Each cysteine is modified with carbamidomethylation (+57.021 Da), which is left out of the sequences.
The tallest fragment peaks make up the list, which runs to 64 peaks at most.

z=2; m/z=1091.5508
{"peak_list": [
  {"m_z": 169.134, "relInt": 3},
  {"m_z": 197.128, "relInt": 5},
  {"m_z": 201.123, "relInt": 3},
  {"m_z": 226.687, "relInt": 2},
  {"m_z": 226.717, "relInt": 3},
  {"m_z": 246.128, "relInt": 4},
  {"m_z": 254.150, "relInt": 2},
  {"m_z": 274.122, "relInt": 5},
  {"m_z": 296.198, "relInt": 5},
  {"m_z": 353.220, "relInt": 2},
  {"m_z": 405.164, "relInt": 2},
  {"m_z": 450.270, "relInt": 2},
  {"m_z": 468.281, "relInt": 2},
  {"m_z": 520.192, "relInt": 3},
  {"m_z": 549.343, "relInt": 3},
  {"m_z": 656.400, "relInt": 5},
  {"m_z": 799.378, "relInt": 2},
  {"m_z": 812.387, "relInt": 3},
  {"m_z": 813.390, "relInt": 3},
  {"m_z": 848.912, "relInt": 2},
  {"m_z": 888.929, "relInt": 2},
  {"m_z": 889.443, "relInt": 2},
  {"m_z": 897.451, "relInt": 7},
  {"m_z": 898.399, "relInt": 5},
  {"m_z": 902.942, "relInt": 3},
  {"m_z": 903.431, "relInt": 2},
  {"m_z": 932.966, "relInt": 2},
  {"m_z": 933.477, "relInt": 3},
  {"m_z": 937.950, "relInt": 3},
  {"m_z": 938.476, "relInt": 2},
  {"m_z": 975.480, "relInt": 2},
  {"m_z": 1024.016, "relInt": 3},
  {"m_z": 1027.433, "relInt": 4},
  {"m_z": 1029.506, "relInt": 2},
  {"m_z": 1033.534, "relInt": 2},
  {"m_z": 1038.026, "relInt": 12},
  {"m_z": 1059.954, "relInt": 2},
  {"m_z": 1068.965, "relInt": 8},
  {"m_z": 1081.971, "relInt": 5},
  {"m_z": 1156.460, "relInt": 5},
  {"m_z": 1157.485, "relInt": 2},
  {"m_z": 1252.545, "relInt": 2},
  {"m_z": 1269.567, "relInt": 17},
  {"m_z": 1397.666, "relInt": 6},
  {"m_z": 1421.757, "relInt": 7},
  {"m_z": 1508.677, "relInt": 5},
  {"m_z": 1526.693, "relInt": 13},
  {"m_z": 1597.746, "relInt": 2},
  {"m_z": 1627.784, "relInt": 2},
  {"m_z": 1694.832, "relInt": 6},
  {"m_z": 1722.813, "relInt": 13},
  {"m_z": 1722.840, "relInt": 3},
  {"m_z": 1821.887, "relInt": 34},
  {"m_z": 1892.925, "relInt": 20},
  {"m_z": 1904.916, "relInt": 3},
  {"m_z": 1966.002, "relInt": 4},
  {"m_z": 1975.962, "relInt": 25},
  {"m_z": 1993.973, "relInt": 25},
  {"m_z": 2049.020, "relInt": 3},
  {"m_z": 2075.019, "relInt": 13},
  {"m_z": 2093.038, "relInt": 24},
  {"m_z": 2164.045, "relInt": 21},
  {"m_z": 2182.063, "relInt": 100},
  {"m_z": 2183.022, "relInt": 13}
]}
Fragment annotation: 656.400 (y7); 1421.757 (y13); 274.122 (b2 +CL); 405.164 (b3 +M); 520.192 (b4 +D); 898.399 (b7 +QLH); 1027.433 (b8 +E); 1156.460 (b9 +E); 1269.567 (b10 +L); 1397.666 (b11 +K); 1526.693 (b12 +E); 812.387 (b13^2 +P); 1722.813 (b14 +V); 1821.887 (b15 +V); 1892.925 (b16 +A); 1993.973 (b17 +T); 2093.038 (b18 +V); 1252.545 (b10-NH3); 1508.677 (b12-H2O); 902.942 (b15-NH3^2); 937.950 (b16-H2O^2); 1975.962 (b17-H2O); 2075.019 (b18-H2O); 1038.026 (b18-H2O^2); 246.128 (a2); 1694.832 (a14); 169.134 (internal-PV-CO); 197.128 (internal-PV); 201.123 (internal-TV); 296.198 (internal-PVV); 468.281 (internal-LKEP)
Best hit: CLMDQLHEELKEPVVATVA (0.99)
Mods: only the fixed ones
Share of listed intensity explained: 56%
Bond coverage: 16 of 18
Protein match: Ubiquitin carboxyl-terminal hydrolase 20 (USP20, Q9Y2K6)
Taxon: Homo sapiens
Neutral mass: 2181.087 Da
Cleavage: one end was not made by the enzyme

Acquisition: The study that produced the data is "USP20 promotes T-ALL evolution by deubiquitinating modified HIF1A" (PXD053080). The specimen is from Homo sapiens. Sample details: material: cell lysate immunoprecipitate; genotype: USP20-Flag overexpression; treatment: anti-Flag (USP20-Flag) pull-down. The proteins had been digested by trypsin. The instrument used was Orbitrap Exploris 480. Fragments with a clear isotope pattern were recalculated as singly charged ions.